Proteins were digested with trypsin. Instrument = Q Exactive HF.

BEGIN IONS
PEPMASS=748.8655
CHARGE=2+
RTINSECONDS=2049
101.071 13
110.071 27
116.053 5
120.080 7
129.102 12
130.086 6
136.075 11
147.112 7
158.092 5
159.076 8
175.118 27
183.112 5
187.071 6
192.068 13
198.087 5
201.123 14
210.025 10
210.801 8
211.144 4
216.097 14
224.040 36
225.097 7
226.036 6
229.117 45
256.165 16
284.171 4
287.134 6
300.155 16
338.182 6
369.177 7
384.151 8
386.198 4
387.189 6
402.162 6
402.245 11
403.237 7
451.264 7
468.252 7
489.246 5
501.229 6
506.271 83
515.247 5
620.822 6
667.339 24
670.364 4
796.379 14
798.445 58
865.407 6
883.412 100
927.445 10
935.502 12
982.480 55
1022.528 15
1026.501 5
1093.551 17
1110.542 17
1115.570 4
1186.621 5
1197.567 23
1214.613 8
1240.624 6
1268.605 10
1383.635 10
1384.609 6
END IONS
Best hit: IDASQVSESELYR (very high, 99%)
PTMs: none; Backbone bonds with an ion: 11 of 12; Observed mass: 1495.716 Da
Fragment matches: {"883.412": "y7", "982.480": "y8", "229.117": "b2", "175.118": "y1", "667.339": "y5", "1197.567": "y10", "1110.542": "y9", "300.155": "b3", "796.379": "y6", "201.123": "a2", "216.097": "internal-SQ", "101.071": "immonium Q", "136.075": "immonium Y", "1268.605": "y11", "1383.635": "y12", "159.076": "internal-AS", "451.264": "y3", "369.177": "b4-18", "402.162": "internal-DASQ", "287.134": "internal-ASQ", "187.071": "internal-DA", "338.182": "y2", "865.407": "y7-18", "387.189": "b4", "515.247": "b5", "198.087": "internal-SQ-18", "158.092": "y1-17"}